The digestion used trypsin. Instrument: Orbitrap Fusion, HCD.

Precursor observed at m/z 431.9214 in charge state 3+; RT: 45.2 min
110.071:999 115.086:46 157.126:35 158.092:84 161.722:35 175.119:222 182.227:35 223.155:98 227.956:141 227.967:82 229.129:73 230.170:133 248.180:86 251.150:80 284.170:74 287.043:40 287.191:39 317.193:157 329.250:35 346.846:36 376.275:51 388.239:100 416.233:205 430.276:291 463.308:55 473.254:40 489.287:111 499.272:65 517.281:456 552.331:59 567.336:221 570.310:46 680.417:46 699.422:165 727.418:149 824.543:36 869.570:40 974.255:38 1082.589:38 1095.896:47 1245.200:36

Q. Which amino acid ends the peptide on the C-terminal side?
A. Arginine, written R.

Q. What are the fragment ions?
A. 175.119 y1 +R, 317.193 y3 +AA, 430.276 y4 +L, 567.336 y5 +H, 284.170 y5^2+, 680.417 y6 +L, 287.191 b1 +[+229.1629]-G, 416.233 b2 +E, 517.281 b3 +T, 727.418 b5 +PL, 489.287 b7^2+ +HL, 158.092 y1-17, 229.129 y2-17, 499.272 b3-18, 388.239 a2, 699.422 a5, 223.155 internal-LH-28, 251.150 internal-LH, 110.071 H immonium, 230.170 intact tag

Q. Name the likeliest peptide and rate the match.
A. [+229.1629]-GETPLHLAAR
How sure: 0.99

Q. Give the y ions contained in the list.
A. y1, y3, y4, y5 and y6.

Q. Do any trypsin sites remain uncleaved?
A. There are none.